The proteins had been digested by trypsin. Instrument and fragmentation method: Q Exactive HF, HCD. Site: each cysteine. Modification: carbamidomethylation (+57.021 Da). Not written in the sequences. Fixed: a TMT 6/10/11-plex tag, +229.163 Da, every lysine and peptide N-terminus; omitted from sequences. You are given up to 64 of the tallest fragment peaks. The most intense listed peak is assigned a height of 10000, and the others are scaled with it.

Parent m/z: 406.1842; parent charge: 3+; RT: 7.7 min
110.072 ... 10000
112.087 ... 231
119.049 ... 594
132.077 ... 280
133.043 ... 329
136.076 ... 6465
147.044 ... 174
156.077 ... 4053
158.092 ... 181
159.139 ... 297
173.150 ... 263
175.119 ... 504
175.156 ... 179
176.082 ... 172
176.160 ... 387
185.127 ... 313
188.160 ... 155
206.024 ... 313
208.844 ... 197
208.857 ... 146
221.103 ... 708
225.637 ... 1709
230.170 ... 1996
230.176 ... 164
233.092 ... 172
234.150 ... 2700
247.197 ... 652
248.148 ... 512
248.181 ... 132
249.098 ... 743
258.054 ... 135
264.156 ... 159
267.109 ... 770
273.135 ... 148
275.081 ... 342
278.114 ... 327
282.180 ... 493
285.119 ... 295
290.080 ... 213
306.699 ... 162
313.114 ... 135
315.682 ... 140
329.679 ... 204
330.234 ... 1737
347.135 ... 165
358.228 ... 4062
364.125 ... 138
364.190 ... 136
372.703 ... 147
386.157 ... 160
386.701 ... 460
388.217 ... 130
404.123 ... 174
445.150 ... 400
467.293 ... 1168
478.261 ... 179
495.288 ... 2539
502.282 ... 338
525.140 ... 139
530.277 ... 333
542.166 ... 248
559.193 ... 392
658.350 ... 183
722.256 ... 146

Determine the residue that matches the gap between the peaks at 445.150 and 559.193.
The step is 114.043; asparagine (N) has residue mass 114.043 and matches it.

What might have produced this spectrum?
QHYNCEH - almost certain

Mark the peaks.
156.077 -> y1, 285.119 -> y2, 445.150 -> y3, 559.193 -> y4, 722.256 -> y5, 358.228 -> b1, 495.288 -> b2, 248.148 -> b2^2, 658.350 -> b3, 329.679 -> b3^2, 386.701 -> b4^2, 267.109 -> y2-18, 542.166 -> y4-17, 478.261 -> b2-17, 330.234 -> a1, 467.293 -> a2, 275.081 -> int(NC), 278.114 -> int(YN), 290.080 -> int(CE), 404.123 -> int(NCE), 110.072 -> immonium H, 133.043 -> immonium C(cam), 136.076 -> immonium Y, 230.170 -> whole tag

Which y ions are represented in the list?
y1, y2, y3, y4 and y5.

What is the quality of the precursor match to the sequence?
The mass error is +1.1 ppm, as the calculated m/z is 406.1837.